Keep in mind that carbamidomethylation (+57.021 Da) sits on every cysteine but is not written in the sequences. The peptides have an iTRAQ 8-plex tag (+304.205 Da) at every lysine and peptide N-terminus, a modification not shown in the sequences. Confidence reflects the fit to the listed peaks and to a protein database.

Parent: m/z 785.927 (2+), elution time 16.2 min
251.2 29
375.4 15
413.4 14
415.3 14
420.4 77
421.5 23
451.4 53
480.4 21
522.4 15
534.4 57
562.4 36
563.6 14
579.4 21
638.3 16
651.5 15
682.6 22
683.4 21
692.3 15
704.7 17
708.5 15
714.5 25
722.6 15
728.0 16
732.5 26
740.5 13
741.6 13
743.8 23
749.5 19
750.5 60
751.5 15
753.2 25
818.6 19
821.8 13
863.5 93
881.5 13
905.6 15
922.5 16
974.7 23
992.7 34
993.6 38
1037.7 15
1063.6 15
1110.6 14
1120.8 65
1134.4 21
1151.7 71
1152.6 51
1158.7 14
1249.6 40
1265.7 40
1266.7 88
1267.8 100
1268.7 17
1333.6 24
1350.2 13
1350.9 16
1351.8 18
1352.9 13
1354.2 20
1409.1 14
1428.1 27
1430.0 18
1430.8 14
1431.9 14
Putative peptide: DNSELEQK
Reliability: high
Modified residues: only the fixed ones
Molecular formula: C52[13C]14H111N17[15N]2O24
Calculated monoisotopic mass: 1569.8460 Da
Bond coverage: 6 of 7
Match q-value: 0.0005
Protein match: DNA repair protein RAD50 (Rad50, Q9JIL8)
Residues: 285-292
Neutral mass: 1569.839 Da
Order not fixed by the main ion series: S3-E4
Explained peaks:
- 420.4: b1
- 421.5: b1 iso1
- 451.4: y1
- 534.4: b2
- 562.4: y2-NH3
- 563.6: y2-NH3 iso1
- 579.4: y2
- 708.5: y3
- 732.5: b4-H2O
- 750.5: b4
- 751.5: b4 iso1
- 863.5: b5
- 992.7: b6
- 1037.7: y6
- 1120.8: b7
- 1151.7: y7
- 1152.6: y7 iso1

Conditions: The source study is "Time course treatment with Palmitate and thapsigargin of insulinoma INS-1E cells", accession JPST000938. Organism: Rattus rattus. Cleaved with trypsin. Fragmentation was carried out by CID, with LTQ Orbitrap Velos as the instrument. MS2 resolution: low (0.5 m/z tolerance).